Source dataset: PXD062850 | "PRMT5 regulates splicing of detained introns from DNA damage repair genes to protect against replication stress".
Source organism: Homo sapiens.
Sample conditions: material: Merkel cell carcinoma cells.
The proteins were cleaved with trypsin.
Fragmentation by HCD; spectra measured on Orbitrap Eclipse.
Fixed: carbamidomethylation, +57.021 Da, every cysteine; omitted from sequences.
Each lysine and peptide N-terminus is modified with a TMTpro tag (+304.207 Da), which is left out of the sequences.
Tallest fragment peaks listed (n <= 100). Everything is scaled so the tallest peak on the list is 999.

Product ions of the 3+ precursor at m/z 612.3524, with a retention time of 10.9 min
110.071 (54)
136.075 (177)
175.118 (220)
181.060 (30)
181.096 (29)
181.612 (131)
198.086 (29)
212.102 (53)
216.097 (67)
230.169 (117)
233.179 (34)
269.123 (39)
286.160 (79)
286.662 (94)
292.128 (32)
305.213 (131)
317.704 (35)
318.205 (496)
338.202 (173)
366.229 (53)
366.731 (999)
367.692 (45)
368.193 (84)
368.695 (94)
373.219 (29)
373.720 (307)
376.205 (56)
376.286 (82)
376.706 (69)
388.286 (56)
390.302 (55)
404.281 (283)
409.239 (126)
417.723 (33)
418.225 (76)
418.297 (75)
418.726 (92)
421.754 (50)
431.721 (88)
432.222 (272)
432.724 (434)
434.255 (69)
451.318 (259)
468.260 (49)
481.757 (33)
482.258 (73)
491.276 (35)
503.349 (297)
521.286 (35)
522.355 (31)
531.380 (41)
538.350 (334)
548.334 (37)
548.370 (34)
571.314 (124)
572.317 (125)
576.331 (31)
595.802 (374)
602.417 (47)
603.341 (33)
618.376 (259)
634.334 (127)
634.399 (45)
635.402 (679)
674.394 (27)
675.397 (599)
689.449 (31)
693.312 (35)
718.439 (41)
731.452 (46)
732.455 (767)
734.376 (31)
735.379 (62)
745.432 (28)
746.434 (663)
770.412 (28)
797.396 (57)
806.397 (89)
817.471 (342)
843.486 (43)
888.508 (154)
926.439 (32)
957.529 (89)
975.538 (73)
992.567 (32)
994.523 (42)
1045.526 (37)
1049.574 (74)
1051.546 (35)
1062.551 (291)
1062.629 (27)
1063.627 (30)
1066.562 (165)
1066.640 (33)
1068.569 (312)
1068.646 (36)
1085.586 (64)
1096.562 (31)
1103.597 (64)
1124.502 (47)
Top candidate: VVN(deam)GAAASQPPSK
Match confidence: near certain, 99%
Calculated mass: 1834.0446 Da
Mass error: -5.0 ppm
Intensity explained: 53%
Backbone bonds with an ion: 12 of 12
Protein match: Splicing factor 3B subunit 1 (SF3B1, O75533)
Location: 183-195
Organism: Homo sapiens
Annotated peaks:
366.73	y4 2+
732.46	y4
635.40	y3
746.43	b5
675.40	b4
318.21	y3 2+
817.47	b6
538.35	y2
503.35	b2
404.28	b1
451.32	y1
618.38	b3
888.51	b7
305.21	intact tag
572.32	y9-NH3 2+
957.53	b8-H2O
376.29	a1
975.54	b8
216.10	internal-SQ
1085.59	b9-H2O
1103.60	b9
421.75	y5-H2O 2+
843.49	y5-NH3
718.44	a5
198.09	internal-SQ-H2O